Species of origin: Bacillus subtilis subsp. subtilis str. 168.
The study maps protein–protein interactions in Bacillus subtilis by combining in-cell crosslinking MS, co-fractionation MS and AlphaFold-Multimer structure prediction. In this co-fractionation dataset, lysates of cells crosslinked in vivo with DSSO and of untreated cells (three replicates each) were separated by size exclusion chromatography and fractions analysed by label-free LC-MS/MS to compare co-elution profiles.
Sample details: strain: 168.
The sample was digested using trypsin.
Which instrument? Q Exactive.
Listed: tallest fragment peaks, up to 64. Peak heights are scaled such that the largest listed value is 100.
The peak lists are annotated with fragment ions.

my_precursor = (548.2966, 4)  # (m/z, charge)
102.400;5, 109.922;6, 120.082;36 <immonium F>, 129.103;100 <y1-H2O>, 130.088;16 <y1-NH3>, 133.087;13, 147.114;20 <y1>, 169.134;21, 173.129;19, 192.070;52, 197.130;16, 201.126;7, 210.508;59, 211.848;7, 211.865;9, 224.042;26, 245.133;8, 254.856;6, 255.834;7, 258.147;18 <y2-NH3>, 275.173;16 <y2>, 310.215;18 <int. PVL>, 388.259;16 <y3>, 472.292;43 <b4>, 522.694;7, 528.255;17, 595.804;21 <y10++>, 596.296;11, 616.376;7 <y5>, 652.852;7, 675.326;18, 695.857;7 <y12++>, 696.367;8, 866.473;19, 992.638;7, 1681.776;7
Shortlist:
#1 KFPVLNTSIDDKTDEVIQK | 90%
Modifications: none
Formula: C97H160N24O33
Monoisotopic mass: 2189.1580 Da
Precursor error: -0.3 ppm
Cleavages seen: 7 of 18
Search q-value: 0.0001
Taxon: Bacillus subtilis
Measured neutral mass: 2189.157 Da
Order not shown by the fragments: K1-V4, L5-T7, S8-I9, D10-D14, E15-V16